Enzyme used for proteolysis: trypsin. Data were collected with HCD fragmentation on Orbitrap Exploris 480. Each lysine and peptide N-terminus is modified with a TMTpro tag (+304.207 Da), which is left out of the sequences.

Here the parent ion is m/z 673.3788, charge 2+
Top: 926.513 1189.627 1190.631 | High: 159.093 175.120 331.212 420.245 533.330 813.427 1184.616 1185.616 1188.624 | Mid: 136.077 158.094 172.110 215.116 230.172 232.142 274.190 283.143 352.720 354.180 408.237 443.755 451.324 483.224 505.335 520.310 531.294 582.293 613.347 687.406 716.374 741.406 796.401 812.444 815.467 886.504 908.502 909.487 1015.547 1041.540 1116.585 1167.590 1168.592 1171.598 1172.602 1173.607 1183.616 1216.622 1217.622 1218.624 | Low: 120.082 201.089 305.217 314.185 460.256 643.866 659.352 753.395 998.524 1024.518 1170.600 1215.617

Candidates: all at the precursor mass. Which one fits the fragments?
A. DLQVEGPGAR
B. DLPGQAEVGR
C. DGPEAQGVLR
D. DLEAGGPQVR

B, which is DLPGQAEVGR.

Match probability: 99%
Peaks accounted for:
175.12	y1
232.14	y2
331.21	y3
460.26	y4
531.29	y5
659.35	y6
716.37	y7
813.43	y8
926.51	y9
420.25	b1
533.33	b2
687.41	b4
815.47	b5
886.50	b6
1015.55	b7
158.09	y1-NH3
215.12	y2-NH3
314.19	y3-NH3
796.40	y8-NH3
908.50	y9-H2O
909.49	y9-NH3
998.52	b7-NH3
505.34	a2
201.09	internal AE
283.14	internal PGQ
354.18	internal PGQA
483.22	internal PGQAE
582.29	internal PGQAEV
305.22	tag ion